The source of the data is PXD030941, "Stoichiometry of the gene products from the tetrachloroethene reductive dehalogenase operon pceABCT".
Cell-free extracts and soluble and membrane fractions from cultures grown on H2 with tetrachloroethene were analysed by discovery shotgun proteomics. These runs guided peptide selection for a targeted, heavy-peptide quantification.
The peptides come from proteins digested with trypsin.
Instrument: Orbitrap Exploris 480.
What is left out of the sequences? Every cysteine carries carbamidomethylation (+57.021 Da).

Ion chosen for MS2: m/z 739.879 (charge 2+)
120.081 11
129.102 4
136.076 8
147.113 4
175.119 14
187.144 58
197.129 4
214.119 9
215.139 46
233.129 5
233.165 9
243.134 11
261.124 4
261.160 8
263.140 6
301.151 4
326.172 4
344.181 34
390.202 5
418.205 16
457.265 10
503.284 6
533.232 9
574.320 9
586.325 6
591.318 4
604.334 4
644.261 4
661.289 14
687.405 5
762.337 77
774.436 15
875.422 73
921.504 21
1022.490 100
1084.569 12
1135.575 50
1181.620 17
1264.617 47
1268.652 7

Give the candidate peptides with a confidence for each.
TLELFITQDQDR
How sure: 0.99

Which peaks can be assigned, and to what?
175.119  y1
418.205  y3
533.232  y4
661.289  y5
762.337  y6
875.422  y7
1022.490  y8
1135.575  y9
1264.617  y10
215.139  b2
344.181  b3
457.265  b4
604.334  b5
644.261  y5-NH3
197.129  b2-H2O
326.172  b3-H2O
586.325  b5-H2O
187.144  a2
233.165  internal-LF-CO
243.134  internal-LE
261.160  internal-LF
390.202  internal-ELF
503.284  internal-LELF
120.081  immonium F